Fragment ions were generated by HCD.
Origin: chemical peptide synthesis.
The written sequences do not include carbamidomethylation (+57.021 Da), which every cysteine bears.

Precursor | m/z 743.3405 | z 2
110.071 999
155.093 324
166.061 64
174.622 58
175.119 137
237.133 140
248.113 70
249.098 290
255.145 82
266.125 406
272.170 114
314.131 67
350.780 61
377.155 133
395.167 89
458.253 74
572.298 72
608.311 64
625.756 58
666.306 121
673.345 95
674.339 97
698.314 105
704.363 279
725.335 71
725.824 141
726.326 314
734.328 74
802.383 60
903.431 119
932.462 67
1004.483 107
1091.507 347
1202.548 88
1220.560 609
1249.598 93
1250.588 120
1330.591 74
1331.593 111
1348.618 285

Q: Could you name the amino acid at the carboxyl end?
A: Arginine, symbol R.

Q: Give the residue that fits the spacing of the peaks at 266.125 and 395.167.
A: The separation is 129.042, consistent with glutamate (E) at residue mass 129.043.

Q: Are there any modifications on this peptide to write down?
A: No, none.

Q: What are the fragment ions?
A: y1 +R (175.119); y2 +P (272.170); y3 +W (458.253); y4 +N (572.298); y5 +T (673.345); y6 +E (802.383); y7 +T (903.431); y8 +T (1004.483); y9 +S (1091.507); y10 +E (1220.560); y11 +Q (1348.618); b2 +HQ (266.125); b3 +E (395.167); y2-NH3 (255.145); y10-H2O (1202.548); y11-H2O (1330.591); y11-NH3 (1331.593); y11-NH3++ (666.306); b2-H2O (248.113); b2-NH3 (249.098); b3-H2O (377.155); precursor-H2O++ (734.328); immonium H (110.071)

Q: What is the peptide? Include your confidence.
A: HQESTTETNWPR
Est. probability: 99%